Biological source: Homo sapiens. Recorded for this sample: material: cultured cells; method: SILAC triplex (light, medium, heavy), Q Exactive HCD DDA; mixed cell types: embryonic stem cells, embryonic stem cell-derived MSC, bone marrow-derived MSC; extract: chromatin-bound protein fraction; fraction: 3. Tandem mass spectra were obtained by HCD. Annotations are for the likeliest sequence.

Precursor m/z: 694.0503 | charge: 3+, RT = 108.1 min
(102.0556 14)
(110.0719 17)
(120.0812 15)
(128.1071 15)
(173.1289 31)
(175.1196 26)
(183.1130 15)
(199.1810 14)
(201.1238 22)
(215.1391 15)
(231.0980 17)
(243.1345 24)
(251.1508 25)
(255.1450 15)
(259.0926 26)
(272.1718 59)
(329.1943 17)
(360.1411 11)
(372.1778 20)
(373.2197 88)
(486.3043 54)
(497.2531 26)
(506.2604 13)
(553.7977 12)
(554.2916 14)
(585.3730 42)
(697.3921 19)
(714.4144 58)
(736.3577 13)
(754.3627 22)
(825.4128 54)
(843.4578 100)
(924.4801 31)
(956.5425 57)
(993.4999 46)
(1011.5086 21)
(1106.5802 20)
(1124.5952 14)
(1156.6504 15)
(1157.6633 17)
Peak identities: {"175.1196": "y1", "272.1718": "y2", "373.2197": "y3", "486.3043": "y4", "585.3730": "y5", "714.4144": "y6", "843.4578": "y7", "956.5425": "y8", "1156.6504": "y10", "251.1508": "b2", "825.4128": "b8", "924.4801": "b9", "1011.5086": "b10", "506.2604": "b10++", "1124.5952": "b11", "255.1450": "y2-NH3", "697.3921": "y6-NH3", "736.3577": "b7-H2O", "993.4999": "b10-H2O", "497.2531": "b10-H2O++", "1106.5802": "b11-H2O", "553.7977": "b11-H2O++", "173.1289": "int TV-CO", "183.1130": "int TV-H2O", "201.1238": "int TV", "215.1391": "int IT", "231.0980": "int EE-CO", "243.1345": "int LE", "259.0926": "int EE", "372.1778": "int LEE", "102.0556": "Imm-E", "110.0719": "Imm-H", "1157.6633": "y10 isotope"}
Best candidate: IHTVSSEAVSLLEEVITPR
ID confidence: 99%
Mods: none
Molecular formula: C91H154N24O31
Calculated monoisotopic mass: 2079.1212 Da
Bonds covered: 12 of 18
Protein match: RNA cytidine acetyltransferase (NAT10, Q9H0A0)
Taxon: Homo sapiens
Measured neutral mass: 2079.129 Da
Residues the ladder does not order: I1-H2, T3-A8